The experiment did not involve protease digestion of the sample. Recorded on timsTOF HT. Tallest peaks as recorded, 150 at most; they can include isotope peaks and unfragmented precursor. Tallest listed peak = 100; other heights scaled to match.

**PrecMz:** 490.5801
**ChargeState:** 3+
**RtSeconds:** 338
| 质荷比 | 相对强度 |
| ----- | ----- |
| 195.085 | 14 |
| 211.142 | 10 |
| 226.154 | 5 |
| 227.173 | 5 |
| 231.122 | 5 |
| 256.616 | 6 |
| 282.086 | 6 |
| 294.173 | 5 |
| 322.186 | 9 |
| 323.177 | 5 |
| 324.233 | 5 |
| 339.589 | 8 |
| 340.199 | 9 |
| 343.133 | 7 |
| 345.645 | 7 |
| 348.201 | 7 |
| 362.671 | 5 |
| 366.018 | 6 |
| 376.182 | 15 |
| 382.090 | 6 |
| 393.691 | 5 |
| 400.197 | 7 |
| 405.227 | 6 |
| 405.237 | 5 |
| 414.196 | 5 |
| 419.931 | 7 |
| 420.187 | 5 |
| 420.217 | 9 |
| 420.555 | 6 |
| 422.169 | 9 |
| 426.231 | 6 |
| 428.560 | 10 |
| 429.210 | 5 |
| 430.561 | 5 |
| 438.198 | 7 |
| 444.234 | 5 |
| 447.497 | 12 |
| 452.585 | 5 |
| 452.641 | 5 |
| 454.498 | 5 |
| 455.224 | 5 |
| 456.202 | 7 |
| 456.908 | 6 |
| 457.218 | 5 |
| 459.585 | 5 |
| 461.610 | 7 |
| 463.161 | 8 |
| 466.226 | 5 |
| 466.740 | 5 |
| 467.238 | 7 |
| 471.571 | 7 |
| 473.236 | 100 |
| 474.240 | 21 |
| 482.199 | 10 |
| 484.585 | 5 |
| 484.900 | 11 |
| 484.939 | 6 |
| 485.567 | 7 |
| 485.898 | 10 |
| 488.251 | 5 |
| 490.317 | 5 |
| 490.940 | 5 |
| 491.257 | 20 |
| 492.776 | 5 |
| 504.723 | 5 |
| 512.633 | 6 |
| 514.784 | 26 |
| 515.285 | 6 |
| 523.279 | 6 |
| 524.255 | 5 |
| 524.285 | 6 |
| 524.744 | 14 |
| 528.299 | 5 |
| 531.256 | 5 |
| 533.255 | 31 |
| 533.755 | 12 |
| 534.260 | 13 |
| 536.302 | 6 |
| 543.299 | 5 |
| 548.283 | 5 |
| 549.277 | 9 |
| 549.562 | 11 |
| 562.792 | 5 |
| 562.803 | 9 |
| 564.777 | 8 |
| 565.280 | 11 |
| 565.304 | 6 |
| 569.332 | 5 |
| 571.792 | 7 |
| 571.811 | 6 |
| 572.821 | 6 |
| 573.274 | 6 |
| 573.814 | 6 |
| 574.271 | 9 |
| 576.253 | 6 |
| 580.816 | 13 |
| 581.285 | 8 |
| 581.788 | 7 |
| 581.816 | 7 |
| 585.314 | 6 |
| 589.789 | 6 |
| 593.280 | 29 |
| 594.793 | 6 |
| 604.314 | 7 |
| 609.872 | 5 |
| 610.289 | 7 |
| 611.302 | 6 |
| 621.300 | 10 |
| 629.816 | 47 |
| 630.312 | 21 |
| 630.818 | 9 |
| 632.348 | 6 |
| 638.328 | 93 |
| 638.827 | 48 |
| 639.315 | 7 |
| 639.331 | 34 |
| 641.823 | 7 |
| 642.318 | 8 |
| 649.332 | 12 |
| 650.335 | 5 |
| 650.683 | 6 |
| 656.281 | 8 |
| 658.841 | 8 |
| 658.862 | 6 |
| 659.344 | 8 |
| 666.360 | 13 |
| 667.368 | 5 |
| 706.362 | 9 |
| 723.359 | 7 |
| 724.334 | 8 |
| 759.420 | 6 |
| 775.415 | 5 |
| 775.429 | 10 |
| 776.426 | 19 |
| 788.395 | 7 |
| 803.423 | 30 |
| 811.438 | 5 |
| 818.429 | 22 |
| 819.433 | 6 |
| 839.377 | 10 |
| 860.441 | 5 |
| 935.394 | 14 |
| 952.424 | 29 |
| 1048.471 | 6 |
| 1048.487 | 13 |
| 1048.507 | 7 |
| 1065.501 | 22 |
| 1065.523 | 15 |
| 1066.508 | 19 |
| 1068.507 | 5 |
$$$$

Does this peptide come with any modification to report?
None to report.

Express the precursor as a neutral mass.
The value is 1468.718 Da, the product of (m/z − 1.00728) and 3.

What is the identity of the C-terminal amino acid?
D (aspartate).

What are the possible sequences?
#1 GHPILNNNHPKND | near certain

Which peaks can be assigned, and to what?
195.085	b2
340.199	PKN internal
343.133	NNN internal
348.201	HPI internal
362.671	y6(2+)
376.182	y3
405.227	b4
455.224	y4-H2O
456.202	y4-NH3
471.571	y12(3+)
473.236	y4
474.240	y4 M+1
484.900	precursor-NH3(3+)
524.255	y9-H2O(2+)
524.744	y9-NH3(2+)
533.255	y9(2+)
533.755	y9(2+) M+1
534.260	y9(2+) M+2
581.285	y10-NH3(2+)
581.788	y10-NH3(2+) M+1
589.789	y10(2+)
610.289	y5
629.816	y11-NH3(2+)
632.348	b6
638.328	y11(2+)
638.827	y11(2+) M+1
639.331	y11(2+) M+2
724.334	y6
860.441	b8
935.394	y8-NH3
952.424	y8
1048.487	y9-NH3
1065.501	y9
1066.508	y9 M+1